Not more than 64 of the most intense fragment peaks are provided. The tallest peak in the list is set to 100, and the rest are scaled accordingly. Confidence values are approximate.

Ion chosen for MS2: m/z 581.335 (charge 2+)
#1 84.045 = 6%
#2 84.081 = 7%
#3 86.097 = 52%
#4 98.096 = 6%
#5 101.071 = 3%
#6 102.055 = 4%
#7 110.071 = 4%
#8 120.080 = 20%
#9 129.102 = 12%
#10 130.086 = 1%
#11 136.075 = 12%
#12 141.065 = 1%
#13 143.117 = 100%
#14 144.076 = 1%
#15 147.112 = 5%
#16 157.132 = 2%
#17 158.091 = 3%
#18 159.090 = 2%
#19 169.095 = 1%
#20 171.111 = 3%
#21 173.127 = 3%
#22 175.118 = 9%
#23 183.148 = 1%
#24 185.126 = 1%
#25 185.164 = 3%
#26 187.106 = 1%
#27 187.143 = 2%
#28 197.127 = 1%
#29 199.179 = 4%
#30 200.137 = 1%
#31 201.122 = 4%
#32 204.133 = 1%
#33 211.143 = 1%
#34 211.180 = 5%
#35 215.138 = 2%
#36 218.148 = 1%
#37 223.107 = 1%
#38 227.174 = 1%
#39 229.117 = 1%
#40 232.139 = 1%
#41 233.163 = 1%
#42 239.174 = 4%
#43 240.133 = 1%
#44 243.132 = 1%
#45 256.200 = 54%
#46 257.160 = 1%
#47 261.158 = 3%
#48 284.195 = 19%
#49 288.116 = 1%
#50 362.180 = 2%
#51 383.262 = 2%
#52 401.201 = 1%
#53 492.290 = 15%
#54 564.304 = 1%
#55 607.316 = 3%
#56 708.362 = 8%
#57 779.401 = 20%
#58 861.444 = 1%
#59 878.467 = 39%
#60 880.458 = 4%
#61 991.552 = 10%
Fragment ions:
| m/z | ion |
|---|---|
| 86.097 | imm. L/I |
| 120.080 | imm. F |
| 143.117 | a1 |
| 158.091 | y1-17 |
| 171.111 | b1 |
| 175.118 | y1 |
| 201.122 | DL-28 internal |
| 229.117 | DL internal |
| 232.139 | y2 |
| 233.163 | LF-28 internal |
| 256.200 | a2 |
| 261.158 | LF internal |
| 284.195 | b2 |
| 288.116 | ATD internal |
| 362.180 | y3-17 |
| 383.262 | b3 |
| 401.201 | ATDL internal |
| 492.290 | y4 |
| 607.316 | y5 |
| 708.362 | y6 |
| 779.401 | y7 |
| 861.444 | y8-17 |
| 878.467 | y8 |
| 991.552 | y9 |
Peptide: [Carbamidomethyl]-ILVATDLFGR
ID confidence: very likely, 85%
Next best: none of these, long shot, 15%
PTMs: carbamidomethylation on the N-terminus; Elemental formula: C53H88N14O15; Theoretical neutral mass: 1160.6554 Da; Share of listed intensity explained: 77%; Bond coverage: 8 of 9; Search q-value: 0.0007; Source protein: RNA helicase (helicase_5, B7GEM2); Organism: Phaeodactylum tricornutum; Measured neutral mass: 1160.655 Da

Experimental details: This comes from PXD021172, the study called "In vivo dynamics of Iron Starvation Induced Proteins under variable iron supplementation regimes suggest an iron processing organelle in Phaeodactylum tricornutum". Source species: Phaeodactylum tricornutum. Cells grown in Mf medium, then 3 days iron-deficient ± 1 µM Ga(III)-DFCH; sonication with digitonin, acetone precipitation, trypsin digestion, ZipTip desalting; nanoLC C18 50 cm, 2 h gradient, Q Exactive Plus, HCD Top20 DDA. Sample details: material: cells. The digest was prepared with trypsin. Acquired on Q Exactive Plus.